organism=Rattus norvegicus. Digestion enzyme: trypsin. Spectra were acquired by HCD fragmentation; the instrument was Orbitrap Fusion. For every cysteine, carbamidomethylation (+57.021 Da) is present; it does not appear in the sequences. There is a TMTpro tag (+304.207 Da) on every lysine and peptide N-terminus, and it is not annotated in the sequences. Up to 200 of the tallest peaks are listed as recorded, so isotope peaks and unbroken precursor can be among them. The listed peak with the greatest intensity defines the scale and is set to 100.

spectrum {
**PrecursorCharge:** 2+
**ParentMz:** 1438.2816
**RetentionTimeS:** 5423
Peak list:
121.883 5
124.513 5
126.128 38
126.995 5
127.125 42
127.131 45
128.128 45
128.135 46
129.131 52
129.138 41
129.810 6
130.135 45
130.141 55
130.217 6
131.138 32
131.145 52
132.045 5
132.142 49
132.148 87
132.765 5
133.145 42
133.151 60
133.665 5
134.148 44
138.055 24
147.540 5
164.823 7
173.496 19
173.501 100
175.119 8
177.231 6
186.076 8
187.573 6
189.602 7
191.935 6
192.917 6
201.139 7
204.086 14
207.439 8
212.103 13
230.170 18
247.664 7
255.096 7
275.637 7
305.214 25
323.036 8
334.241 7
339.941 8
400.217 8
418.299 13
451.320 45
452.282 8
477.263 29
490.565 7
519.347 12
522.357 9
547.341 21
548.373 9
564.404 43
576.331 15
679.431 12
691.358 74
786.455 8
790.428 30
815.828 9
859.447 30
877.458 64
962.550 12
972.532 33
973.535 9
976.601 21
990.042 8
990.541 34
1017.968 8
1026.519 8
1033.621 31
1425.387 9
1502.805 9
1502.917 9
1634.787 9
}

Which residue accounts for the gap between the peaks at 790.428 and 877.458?
The interval measures 87.030 and matches serine (S), residue mass 87.032.

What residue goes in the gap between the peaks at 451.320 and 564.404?
Spacing 113.084 -> leucine or isoleucine (L/I), residue mass 113.084.

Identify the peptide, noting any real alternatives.
* GDVDVSIPNVEGDLQGPSLDIK (prob. 0.99)

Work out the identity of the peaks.
126.13 reporter ion, 127.13 reporter ion, 127.13 reporter ion, 128.13 reporter ion, 128.14 reporter ion, 129.13 reporter ion, 129.14 reporter ion, 130.14 reporter ion, 130.14 reporter ion, 131.14 reporter ion, 131.15 reporter ion, 132.14 reporter ion, 132.15 reporter ion, 133.15 reporter ion, 133.15 reporter ion, 134.15 reporter ion, 212.10 internal PN, 305.21 tag ion, 334.24 a1, 451.32 y1, 477.26 b2, 564.40 y2, 576.33 b3, 679.43 y3, 691.36 b4, 790.43 b5, 859.45 b6-H2O, 877.46 b6, 962.55 a7, 972.53 b7-H2O, 973.54 b7-H2O iso1, 976.60 y6, 990.54 b7, 1033.62 y7